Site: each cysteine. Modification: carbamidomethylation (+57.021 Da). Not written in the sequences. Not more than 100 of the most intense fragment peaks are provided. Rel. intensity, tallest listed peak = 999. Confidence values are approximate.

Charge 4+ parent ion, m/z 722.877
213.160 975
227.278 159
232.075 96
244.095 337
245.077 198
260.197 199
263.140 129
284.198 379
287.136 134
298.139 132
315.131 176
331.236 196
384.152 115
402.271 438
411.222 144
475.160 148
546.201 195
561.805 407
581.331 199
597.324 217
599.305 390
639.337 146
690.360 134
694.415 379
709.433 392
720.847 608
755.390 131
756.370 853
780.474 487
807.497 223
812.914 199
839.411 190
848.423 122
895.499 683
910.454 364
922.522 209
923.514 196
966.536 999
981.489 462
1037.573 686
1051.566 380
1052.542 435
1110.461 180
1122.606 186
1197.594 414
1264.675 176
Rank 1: LVAPEALLDEAAALAGDACAADAGHIAAIK
Assignment confidence: 0.99
Modifications: only the fixed ones
Calculated monoisotopic mass: 2887.4750 Da
Matched intensity: 78%
Bond coverage: 21 of 29
From protein: Short chain enoyl-CoA hydratase / Enoyl-CoA hydratase (Pden_2685, A1B5H8)
Neutral mass: 2887.479 Da
Residues whose order the peaks leave open: L1-V2, P4-A6, G16-A18, G24-I26, I29-K30
Matched peaks: 966.536 is y10, 213.160 is b2, 756.370 is y16²⁺, 1037.573 is y11, 895.499 is y9, 720.847 is y15²⁺, 780.474 is y8, 402.271 is y4, 1197.594 is y12, 709.433 is y7, 599.305 is y12²⁺, 1051.566 is b10, 284.198 is b3, 694.415 is b7, 910.454 is y20-H2O²⁺, 244.095 is internal-AGD, 807.497 is b8, 922.522 is b9, 812.914 is y17²⁺, 581.331 is b6, 260.197 is y2, 245.077 is internal-DE, 331.236 is y3, 1122.606 is b11, 1264.675 is b13, 315.131 is internal-AGDA, 639.337 is internal-PEALLD, 411.222 is internal-PEAL, 298.139 is internal-APE, 848.423 is y18²⁺, 232.075 is internal-AC

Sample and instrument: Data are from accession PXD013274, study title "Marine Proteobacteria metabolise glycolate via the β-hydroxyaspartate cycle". This one is from Paracoccus denitrificans PD1222. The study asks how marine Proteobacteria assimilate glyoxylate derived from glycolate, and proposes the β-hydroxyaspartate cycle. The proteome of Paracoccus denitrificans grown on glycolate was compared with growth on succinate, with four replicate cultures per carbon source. The sample: strain: PD1222; material: cells; time: mid-exponential phase; extract: SDS lysate, tryptic peptides (SP3). The proteins were cleaved with trypsin. Instrument | Q Exactive.